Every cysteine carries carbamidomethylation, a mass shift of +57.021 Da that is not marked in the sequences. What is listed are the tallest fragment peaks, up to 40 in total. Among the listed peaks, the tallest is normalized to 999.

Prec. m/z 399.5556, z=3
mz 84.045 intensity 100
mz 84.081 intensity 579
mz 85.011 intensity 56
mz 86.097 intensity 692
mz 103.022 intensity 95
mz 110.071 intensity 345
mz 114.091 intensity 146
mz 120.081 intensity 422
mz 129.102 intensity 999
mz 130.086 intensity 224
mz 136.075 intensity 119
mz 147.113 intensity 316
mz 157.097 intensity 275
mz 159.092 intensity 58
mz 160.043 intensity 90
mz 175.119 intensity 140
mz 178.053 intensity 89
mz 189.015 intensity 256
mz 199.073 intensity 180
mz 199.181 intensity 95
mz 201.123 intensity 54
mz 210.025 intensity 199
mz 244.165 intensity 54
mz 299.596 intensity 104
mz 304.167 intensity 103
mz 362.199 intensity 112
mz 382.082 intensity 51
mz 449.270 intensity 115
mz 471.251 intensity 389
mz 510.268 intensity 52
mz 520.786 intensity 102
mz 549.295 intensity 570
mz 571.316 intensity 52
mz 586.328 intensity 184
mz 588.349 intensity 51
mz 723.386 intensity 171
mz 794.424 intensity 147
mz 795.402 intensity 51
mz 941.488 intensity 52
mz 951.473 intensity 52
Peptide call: VGVFAHHSSKK [very strong]
Calculated mass: 1195.6462 Da
Share of listed intensity explained: 64%
Bonds covered: 8 of 10
Species: Drosophila melanogaster
Fragment assignments: a2 at 129.10, immonium K-NH3 at 84.08, y10 2+ at 549.30, immonium F at 120.08, y8 2+ at 471.25, immonium H at 110.07, y1 at 147.11, b2 at 157.10, y1-NH3 at 130.09, y5 at 586.33, y6 at 723.39, y7 at 794.42, y4 at 449.27, y6 2+ at 362.20, int(GVF) at 304.17, y9 2+ at 520.79, y8 at 941.49

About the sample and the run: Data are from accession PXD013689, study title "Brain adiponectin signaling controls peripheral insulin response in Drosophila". In terms of species, the sample is from Drosophila melanogaster. The sample: material: whole larvae lysate; extract: anti-Myc immunoprecipitation. Digestion: trypsin. What were the spectra measured on? Q Exactive.